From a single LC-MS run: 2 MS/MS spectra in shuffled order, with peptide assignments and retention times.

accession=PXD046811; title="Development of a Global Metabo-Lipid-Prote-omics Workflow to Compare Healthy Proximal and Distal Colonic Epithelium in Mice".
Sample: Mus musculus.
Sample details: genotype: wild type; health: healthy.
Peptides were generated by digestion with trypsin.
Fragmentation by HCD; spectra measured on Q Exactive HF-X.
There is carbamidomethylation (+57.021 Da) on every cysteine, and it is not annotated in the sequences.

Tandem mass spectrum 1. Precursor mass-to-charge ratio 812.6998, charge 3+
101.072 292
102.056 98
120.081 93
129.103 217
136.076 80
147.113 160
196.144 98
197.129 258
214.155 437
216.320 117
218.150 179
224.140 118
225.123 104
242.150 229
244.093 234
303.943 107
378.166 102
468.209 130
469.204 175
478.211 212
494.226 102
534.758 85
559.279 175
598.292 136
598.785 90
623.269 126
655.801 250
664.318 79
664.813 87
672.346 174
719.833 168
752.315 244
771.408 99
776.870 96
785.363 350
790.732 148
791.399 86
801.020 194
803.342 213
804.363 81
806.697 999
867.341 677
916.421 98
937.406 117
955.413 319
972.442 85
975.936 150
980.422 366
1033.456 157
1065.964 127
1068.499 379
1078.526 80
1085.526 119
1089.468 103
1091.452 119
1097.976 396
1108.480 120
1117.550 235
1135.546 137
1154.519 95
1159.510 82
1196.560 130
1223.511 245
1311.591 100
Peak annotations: [(147.113, "y1"), (218.150, "y2"), (494.226, "y4"), (623.269, "y5"), (752.315, "y6"), (867.341, "y7"), (980.422, "y8"), (1108.480, "y9"), (1223.511, "y10"), (975.936, "y16++"), (1033.456, "y17++"), (1097.976, "y18++"), (1154.519, "y19++"), (242.150, "b2"), (972.442, "b8"), (1085.526, "b9"), (664.813, "b11++"), (129.103, "y1-H2O"), (803.342, "y7-CH4SO"), (916.421, "y8-CH4SO"), (1091.452, "y9-NH3"), (1159.510, "y10-CH4SO"), (1089.468, "y18-NH3++"), (224.140, "b2-H2O"), (225.123, "b2-NH3"), (468.209, "b4-H2O"), (955.413, "b8-NH3"), (478.211, "b8-NH3++"), (1068.499, "b9-NH3"), (534.758, "b9-NH3++"), (1196.560, "b10-NH3"), (598.292, "b10-H2O++"), (598.785, "b10-NH3++"), (1311.591, "b11-NH3"), (655.801, "b11-H2O++"), (719.833, "b12-H2O++"), (776.870, "b13-NH3++"), (101.072, "a1"), (214.155, "a2"), (806.697, "parent-H2O+++"), (244.093, "internal QD"), (102.056, "immonium E")]
Proposed sequence: QLEDERNSLQDQLDEEM[Oxidation]EAK, probability 0.99
Recorded at 64.3 min

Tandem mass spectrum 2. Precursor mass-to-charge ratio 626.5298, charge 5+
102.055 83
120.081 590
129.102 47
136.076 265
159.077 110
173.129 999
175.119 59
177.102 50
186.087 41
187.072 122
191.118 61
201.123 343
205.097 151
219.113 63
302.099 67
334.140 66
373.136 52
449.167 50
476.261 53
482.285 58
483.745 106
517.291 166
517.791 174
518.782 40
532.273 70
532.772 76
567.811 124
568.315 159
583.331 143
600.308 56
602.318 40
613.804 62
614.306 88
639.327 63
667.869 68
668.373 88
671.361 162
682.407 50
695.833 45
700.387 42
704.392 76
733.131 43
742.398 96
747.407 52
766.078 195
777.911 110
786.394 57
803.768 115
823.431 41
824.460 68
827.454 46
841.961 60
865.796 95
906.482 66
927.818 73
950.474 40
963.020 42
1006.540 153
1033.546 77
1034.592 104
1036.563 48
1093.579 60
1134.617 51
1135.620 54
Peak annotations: [(175.119, "y1"), (482.285, "y4"), (583.331, "y5"), (682.407, "y6"), (1036.563, "y10"), (518.782, "y10++"), (1093.579, "y11"), (777.911, "y15++"), (841.961, "y16++"), (906.482, "y17++"), (963.020, "y18++"), (1006.540, "y19++"), (671.361, "y19+++"), (704.392, "y20+++"), (742.398, "y21+++"), (766.078, "y22+++"), (803.768, "y23+++"), (827.454, "y24+++"), (865.796, "y25+++"), (927.818, "y27+++"), (201.123, "b2"), (602.318, "y12-H2O++"), (173.129, "a2"), (159.077, "internal TG"), (177.102, "internal FG-CO"), (186.087, "internal AN"), (187.072, "internal GE"), (205.097, "internal FG"), (302.099, "internal GED"), (334.140, "internal FGE"), (373.136, "internal GEDA"), (449.167, "internal FGED"), (102.055, "immonium E"), (120.081, "immonium F")]
Proposed sequence: SIFGEDALANVSIEKPVHQGPDAAVTGHIR, probability 0.99
Recorded at 82.6 min